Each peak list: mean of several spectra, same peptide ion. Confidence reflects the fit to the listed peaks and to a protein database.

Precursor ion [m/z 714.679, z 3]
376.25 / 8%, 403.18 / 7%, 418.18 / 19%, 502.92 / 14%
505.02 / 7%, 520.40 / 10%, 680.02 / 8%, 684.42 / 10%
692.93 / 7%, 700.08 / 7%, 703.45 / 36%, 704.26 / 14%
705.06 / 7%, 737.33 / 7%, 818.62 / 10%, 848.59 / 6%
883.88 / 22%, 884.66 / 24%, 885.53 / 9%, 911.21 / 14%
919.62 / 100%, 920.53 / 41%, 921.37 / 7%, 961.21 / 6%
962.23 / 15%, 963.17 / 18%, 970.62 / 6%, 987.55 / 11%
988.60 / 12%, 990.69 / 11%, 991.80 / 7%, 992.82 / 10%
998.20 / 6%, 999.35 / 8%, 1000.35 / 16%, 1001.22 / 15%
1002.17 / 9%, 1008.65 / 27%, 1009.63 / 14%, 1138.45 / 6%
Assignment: [iTRAQ8plex]-AMTEMNGVPC[Carbamidomethyl]STRPMR [90%]
Modifications: an iTRAQ 8-plex tag on the N-terminus and carbamidomethylation on C10
Chemical formula: C79[13C]7H148N27[15N]O27S4
Order not shown by the fragments: T3-E4, M5-G7, P9-R13, P14-R16
What each peak is:
  703.45 y12++
  883.88 y15++
  502.92 y8++
  987.55 y8-NH3+
  520.40 b7++
  818.62 y14++
  376.25 b1+
  403.18 y3+
  737.33 b4+
  1138.45 b8+

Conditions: Species: Arabidopsis thaliana. The peptide ions were fragmented by CID. Low-resolution MS/MS; allow 0.5 m/z on fragment masses.